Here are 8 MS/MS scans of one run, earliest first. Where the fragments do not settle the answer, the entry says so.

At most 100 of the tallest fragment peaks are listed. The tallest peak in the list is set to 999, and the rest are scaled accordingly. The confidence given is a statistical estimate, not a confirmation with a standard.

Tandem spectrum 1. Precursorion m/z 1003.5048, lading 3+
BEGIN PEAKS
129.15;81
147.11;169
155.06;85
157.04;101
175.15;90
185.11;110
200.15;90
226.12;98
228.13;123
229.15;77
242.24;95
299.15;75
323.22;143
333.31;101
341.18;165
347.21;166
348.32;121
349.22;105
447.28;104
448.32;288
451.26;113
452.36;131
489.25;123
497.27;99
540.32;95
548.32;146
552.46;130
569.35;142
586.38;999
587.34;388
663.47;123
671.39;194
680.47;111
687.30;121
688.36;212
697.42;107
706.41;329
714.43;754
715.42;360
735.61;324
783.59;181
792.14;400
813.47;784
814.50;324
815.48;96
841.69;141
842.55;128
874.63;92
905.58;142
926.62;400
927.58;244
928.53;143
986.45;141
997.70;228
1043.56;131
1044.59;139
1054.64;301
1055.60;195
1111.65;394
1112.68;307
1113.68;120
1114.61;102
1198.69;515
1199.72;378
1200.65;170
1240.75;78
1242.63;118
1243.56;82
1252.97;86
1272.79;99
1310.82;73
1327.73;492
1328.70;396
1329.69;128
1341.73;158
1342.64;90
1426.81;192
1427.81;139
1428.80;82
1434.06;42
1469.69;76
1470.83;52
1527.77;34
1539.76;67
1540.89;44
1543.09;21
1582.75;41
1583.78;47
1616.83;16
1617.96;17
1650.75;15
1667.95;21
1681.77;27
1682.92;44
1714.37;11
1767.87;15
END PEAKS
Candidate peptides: no peptide assigned

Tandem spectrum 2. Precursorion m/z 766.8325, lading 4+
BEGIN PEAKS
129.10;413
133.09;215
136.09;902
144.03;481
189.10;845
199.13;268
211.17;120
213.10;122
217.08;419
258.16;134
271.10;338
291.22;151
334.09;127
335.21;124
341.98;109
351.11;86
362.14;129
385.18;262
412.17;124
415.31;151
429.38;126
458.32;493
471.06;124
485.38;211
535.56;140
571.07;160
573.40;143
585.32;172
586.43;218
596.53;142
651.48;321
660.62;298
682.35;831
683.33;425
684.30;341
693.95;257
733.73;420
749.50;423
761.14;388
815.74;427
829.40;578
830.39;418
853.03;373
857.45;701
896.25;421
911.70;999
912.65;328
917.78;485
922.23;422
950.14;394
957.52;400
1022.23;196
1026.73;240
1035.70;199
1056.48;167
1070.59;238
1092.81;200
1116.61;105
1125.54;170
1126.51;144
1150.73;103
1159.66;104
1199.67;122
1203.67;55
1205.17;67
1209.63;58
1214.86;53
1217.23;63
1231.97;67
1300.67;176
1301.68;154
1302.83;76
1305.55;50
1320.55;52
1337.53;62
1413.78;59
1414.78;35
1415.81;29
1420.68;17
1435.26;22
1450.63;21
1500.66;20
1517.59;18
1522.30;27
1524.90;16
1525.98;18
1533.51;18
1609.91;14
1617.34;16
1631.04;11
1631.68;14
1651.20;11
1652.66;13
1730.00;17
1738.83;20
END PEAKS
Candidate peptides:
1. DTYSDRSGSSS(+79.97)PDSEITELKFPSINHD	0.65
2. DTYSDRSGSS(+79.97)SPDSEITELKFPSINHD	0.10
3. DTYSDRS(+79.97)GSSSPDSEITELKFPSINHD	0.05
4. DTYSDRSGS(+79.97)SSPDSEITELKFPSINHD	0.05
Interpreted peaks for the first candidate: 136.09 immonium Y, 189.10 a2, 682.35 y6, 829.40 y7, 815.74 y14(2+), 683.33 y6 isotope, 217.08 b2, 957.52 y8, 950.14 y25(3+), 271.10 y2, 660.62 b12(2+), 199.13 b2-H2O, 385.18 y3, 1070.59 y9, 485.38 b9(2+), 1300.67 y11, 585.32 y5, 1125.54 b11-H3PO4, 1056.48 b10, 1301.68 y11 isotope, 415.31 y7(2+), 1126.51 b11-H3PO4 isotope, 362.14 b3-H2O, 1199.67 y10, 341.98 y6(2+), 1337.53 b13-H3PO4, 1413.78 y12, 1320.55 b12, 1414.78 y12 isotope

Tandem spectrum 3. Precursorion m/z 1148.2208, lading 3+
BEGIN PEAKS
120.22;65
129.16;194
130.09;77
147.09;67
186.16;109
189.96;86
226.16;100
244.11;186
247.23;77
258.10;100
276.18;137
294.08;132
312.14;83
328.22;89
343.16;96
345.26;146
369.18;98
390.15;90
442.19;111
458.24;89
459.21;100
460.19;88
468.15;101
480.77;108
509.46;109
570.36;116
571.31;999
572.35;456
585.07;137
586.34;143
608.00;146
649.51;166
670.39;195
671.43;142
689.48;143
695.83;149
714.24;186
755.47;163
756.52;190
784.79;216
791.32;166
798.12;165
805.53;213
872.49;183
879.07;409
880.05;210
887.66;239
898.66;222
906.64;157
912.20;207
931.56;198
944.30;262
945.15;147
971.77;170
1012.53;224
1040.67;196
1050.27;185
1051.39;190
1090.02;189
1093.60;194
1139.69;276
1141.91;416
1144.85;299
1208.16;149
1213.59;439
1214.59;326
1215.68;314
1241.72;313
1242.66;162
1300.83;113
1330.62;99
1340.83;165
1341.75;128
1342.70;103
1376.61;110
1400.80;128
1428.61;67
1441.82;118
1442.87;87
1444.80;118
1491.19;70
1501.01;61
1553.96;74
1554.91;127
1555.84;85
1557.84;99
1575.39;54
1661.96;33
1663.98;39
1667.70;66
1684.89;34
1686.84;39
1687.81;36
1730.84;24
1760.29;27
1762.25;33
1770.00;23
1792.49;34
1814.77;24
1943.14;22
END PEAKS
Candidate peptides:
1. FQAEASEKDSSSMM(+15.99)QTLLTVTQNVEVPETPK with an M+1 precursor	0.55
2. FQAEASEKDSSSM(+15.99)MQTLLTVTQNVEVPETPK with an M+1 precursor	0.45
Interpreted peaks for the first candidate: 571.31 y5, 572.35 y5 isotope, 1141.91 p-H2O(3+), 879.07 b16-H2O(2+), 1241.72 y11, 944.30 b17(2+), 1012.53 y9, 898.66 y8, 670.39 y6, 1093.60 b10, 129.16 y1-H2O, 1051.39 b19(2+), 244.11 y2, 1340.83 y12, 1242.66 y11 isotope, 345.26 y3, 276.18 b2, 1341.75 y12 isotope, 1554.91 y14, 1441.82 y13, 258.10 b2-H2O, 226.16 y2-H2O, 459.21 b4-NH3, 328.22 y3-NH3, 458.24 b4-H2O, 1442.87 y13 isotope, 1555.84 y14 isotope, 147.09 y1

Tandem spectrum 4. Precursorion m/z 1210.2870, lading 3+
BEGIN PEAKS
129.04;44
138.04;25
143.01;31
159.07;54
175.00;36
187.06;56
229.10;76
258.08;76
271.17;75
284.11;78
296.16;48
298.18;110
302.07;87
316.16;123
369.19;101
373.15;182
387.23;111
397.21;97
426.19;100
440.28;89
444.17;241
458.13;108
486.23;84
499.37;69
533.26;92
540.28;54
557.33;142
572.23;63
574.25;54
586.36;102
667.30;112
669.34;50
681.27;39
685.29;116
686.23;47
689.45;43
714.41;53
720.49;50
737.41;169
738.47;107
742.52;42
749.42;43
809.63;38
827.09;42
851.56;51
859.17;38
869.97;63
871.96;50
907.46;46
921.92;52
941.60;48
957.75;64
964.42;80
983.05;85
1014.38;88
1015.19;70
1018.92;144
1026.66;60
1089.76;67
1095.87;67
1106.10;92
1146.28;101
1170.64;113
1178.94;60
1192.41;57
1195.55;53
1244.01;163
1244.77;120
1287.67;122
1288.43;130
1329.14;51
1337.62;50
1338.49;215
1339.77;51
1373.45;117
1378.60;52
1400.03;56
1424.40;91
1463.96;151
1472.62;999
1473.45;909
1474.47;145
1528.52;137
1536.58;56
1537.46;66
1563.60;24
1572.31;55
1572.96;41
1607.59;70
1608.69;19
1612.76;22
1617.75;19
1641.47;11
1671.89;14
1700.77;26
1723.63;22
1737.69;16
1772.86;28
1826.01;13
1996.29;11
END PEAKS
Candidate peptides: unidentified

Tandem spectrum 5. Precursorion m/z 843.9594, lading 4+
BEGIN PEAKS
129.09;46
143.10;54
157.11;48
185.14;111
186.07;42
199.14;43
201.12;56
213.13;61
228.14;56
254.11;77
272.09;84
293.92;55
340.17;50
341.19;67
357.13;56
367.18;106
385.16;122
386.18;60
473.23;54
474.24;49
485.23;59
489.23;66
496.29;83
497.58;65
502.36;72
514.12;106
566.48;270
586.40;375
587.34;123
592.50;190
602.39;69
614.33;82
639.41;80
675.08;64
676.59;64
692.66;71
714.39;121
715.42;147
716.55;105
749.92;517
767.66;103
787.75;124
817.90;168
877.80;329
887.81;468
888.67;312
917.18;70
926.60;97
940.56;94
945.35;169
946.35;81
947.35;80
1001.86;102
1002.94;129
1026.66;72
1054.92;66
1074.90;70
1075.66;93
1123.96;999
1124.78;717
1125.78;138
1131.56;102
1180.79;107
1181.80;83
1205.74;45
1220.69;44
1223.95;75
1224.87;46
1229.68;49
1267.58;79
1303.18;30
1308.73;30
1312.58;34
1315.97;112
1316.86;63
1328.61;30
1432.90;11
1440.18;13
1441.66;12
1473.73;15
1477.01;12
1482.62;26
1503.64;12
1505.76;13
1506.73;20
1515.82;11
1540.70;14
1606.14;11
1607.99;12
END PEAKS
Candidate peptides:
1. LVQNGTEPSSLPFLDPN(+0.98)ARPLVPEVSIKTPR	0.60
2. LVQN(+0.98)GTEPSSLPFLDPNARPLVPEVSIKTPR	0.20
3. something unlisted	0.20
Interpreted peaks for the first candidate: 1123.96 y20(2+), 749.92 y20(3+), 887.81 y16(2+), 586.40 y16-H2O(3+), 877.80 y24(3+), 592.50 y16(3+), 945.35 y17(2+), 787.75 y21(3+), 714.39 a7, 185.14 a2, 1180.79 y21(2+), 514.12 y9(2+), 1001.86 y18(2+), 926.60 b9, 1075.66 y19(2+), 272.09 y2, 614.33 y5, 1267.58 y23(2+), 254.11 y2-H2O, 1026.66 y9, 341.19 b3, 213.13 b2, 157.11 y1-H2O, 1205.74 b12-H2O, 1220.69 y11-H2O

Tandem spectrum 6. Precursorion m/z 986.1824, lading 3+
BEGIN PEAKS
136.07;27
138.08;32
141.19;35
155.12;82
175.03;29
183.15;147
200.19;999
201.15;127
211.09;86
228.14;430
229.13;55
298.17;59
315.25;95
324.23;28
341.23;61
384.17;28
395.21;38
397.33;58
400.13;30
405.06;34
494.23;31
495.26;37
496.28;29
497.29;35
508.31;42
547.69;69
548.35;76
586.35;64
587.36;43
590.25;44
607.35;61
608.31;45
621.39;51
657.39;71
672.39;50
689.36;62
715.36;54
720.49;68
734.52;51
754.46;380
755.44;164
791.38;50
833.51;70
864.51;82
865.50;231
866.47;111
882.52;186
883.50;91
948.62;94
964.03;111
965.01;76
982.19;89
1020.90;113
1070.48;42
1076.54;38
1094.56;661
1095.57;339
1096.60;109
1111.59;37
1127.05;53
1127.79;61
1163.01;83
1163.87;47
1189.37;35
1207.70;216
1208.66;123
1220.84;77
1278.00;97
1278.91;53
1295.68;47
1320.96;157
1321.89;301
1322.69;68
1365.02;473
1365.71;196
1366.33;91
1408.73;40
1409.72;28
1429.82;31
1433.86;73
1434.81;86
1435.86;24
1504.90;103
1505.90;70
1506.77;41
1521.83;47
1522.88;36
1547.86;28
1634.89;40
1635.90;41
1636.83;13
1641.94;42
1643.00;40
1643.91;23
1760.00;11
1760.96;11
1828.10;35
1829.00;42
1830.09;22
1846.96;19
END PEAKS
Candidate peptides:
1. NLSSDDAN(+0.98)VLVWHALLLPDQPPYHLK	0.60
2. NLSSDDANVLVWHALLLPDQPPYHLK with an M+1 precursor	0.30
Interpreted peaks for the first candidate: 200.19 a2, 1094.56 y9, 1365.02 y24(2+), 228.14 b2, 754.46 y6, 1095.57 y9 isotope, 1321.89 y23(2+), 865.50 y7-NH3, 1207.70 y10, 882.52 y7, 755.44 y6 isotope, 1208.66 y10 isotope, 1020.90 y17(2+), 866.47 y7-NH3 isotope, 964.03 y16(2+), 1504.90 y13, 1278.00 y22(2+), 315.25 b3, 948.62 y25(3+), 883.50 y7 isotope, 211.09 b2-NH3, 1163.01 y20(2+), 864.51 y7-H2O, 1220.84 y21(2+), 1433.86 y12, 657.39 y5, 1505.90 y13 isotope, 1127.79 y19(2+), 298.17 b3-NH3, 397.33 y3, 1641.94 y14, 1829.00 y15 isotope, 1643.00 y14 isotope, 1076.54 y9-H2O, 1111.59 b11-H2O, 1828.10 y15, 384.17 b4-H2O, 136.07 immonium Y, 1636.83 b15

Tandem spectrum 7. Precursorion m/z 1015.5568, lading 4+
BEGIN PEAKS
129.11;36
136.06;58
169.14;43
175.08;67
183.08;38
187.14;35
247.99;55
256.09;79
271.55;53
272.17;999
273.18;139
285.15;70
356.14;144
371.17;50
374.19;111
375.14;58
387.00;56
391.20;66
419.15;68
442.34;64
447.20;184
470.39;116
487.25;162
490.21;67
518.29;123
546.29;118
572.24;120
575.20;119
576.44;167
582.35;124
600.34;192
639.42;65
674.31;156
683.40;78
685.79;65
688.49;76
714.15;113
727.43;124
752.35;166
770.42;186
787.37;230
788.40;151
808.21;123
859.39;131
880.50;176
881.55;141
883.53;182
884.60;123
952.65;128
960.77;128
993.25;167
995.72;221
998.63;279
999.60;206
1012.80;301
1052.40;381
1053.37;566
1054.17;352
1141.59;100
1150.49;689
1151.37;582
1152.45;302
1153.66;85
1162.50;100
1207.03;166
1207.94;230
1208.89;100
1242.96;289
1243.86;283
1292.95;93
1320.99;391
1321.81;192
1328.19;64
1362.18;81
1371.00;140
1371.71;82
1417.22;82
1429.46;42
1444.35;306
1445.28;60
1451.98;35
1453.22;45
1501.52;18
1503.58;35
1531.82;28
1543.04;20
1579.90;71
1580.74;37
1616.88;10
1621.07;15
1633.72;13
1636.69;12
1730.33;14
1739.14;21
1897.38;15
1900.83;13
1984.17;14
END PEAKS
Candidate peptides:
1. NSTALISTIPGTYVGVANPVPASLLLNKDPNLGLN(+0.98)RDPR	0.30
2. NSTALISTIPGTYVGVANPVPASLLLN(+0.98)KDPNLGLNRDPR	0.30
3. NSTALISTIPGTYVGVANPVPASLLLNKDPN(+0.98)LGLNRDPR	0.15
4. NSTALISTIPGTYVGVANPVPASLLLNKDPNLGLNRDPR with an M+1 precursor	0.10
5. something unlisted	0.15
Interpreted peaks for the first candidate: 272.17 y2, 1150.49 y21(2+), 1320.99 y25(2+), 1052.40 y19(2+), 1242.96 y23(2+), 998.63 b10, 1207.94 y22(2+), 999.60 b10 isotope, 600.34 b6, 770.42 b8-H2O, 883.53 b9-H2O, 880.50 b18(2+), 487.25 b5, 356.14 b4-H2O, 1371.00 y26(2+), 582.35 b6-H2O, 884.60 b9-H2O isotope, 374.19 b4, 1141.59 y21-H2O(2+), 1162.50 b24(2+), 1292.95 y24(2+), 1579.90 y30(2+), 285.15 b3-H2O, 175.08 y1, 136.06 immonium Y, 387.00 y3, 1531.82 y29(2+)

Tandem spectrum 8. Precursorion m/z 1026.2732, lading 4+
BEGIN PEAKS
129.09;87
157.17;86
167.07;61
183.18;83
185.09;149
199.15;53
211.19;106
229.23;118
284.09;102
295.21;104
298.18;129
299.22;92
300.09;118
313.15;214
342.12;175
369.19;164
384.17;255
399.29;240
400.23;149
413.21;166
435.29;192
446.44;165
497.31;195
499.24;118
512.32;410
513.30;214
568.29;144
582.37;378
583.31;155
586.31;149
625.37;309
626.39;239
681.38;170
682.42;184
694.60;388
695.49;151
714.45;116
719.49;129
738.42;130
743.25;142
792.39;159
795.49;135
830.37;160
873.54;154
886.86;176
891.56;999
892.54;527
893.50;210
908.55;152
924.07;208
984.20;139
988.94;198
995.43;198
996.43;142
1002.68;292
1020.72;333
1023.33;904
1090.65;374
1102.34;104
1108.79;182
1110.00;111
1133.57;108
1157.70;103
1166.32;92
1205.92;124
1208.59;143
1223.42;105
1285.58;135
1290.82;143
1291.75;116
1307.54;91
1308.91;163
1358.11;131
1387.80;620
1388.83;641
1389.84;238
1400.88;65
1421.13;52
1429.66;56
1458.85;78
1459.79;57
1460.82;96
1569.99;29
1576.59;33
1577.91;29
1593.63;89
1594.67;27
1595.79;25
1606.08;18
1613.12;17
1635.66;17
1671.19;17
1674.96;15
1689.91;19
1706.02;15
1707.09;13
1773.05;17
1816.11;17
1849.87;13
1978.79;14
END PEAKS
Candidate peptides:
1. IDLAVLLGKTPSTM(+15.99)ENDSSNLDPSQAPSLAQPLVFSNSK with an M+1 precursor	0.65
2. IDLAVLLGKTPSTM(+15.99)EN(+0.98)DSSNLDPSQAPSLAQPLVFSNSK	0.15
3. IDLAVLLGKTPSTM(+15.99)ENDSSNLDPSQ(+0.98)APSLAQPLVFSNSK	0.05
4. something unlisted	0.15
Interpreted peaks for the first candidate: 891.56 y8, 1387.80 y13, 892.54 y8 isotope, 512.32 b5, 694.60 y13(2+), 582.37 y5, 1090.65 y10, 625.37 b6, 995.43 b19(2+), 435.29 y4, 1108.79 b21(2+), 342.12 b3, 681.38 y6, 413.21 b4, 446.44 y8(2+), 583.31 y5 isotope, 873.54 y8-H2O, 1290.82 y12, 795.49 b8, 1358.11 b26(2+), 738.42 b7, 229.23 b2, 1291.75 y12 isotope, 211.19 b2-H2O, 1166.32 b22(2+), 129.09 y1-H2O, 1458.85 y14, 1459.79 y14 isotope, 1569.99 y15-NH3

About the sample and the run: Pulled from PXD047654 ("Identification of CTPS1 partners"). This sample is of Homo sapiens origin. Conditions of this sample: strain: HEK293T; material: cells; extract: GFP-Trap immunoprecipitate, on-bead tryptic digest. Cleavage enzyme: trypsin. The peptide ions were fragmented by HCD; the mass spectrometer was Orbitrap Fusion. Fragments were measured at unit resolution, so match them within 0.5 m/z.